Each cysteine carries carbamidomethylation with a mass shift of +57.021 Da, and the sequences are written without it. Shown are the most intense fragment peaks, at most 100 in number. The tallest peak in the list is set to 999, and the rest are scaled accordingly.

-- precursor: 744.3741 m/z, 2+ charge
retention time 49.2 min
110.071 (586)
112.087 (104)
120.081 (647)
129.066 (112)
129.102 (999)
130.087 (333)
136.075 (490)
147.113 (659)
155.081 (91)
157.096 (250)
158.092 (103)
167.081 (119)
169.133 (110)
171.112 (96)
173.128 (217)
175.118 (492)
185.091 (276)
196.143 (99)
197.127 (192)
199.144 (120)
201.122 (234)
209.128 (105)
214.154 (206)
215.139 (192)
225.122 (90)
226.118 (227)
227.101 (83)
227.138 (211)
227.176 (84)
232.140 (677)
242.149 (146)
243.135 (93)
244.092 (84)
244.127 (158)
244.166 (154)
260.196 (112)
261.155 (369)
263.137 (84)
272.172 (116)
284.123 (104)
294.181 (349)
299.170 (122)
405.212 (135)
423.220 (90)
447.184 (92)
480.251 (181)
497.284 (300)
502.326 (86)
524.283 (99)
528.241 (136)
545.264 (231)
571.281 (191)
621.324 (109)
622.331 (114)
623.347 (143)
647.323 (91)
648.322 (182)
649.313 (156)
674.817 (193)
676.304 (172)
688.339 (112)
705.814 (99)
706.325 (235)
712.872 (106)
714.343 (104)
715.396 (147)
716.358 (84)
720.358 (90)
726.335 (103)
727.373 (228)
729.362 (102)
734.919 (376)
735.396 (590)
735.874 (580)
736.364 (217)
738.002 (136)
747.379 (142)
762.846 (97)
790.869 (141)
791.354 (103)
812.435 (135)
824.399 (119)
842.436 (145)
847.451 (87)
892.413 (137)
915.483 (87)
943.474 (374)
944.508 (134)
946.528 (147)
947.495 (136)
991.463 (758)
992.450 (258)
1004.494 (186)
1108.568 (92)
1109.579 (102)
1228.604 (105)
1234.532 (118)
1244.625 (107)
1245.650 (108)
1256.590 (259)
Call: [Delta:H(2)C(2)]-LSNRPAFMPSEGR 85%; alternatively something else 15%
Calculated monoisotopic mass: 1486.7351 Da
Mass error: -1.0 ppm
Explained intensity: 28%
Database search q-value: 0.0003
Residues whose order the peaks leave open: N3-R4, P5-F7, P9-E11
Marked peaks:
y1: 175.118
y2: 232.140
y5: 545.264
y6: 676.304
y9: 991.463
y12 2+: 674.817
b2: 227.138
b4: 497.284
b7: 812.435
b8: 943.474
b11: 1256.590
y1-NH3: 158.092
y5-NH3: 528.241
b2-H2O: 209.128
b4-NH3: 480.251
b12-H2O 2+: 648.322
a2: 199.144
a8: 915.483
a11: 1228.604
Imm-R-NH3: 112.087
Imm-F: 120.081

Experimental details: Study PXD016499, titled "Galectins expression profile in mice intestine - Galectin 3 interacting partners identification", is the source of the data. The sample derives from Mus musculus. Experimental condition: strain: C57BL/6; material: jejunum enterocytes. The protease here was trypsin. Fragmentation mode: HCD.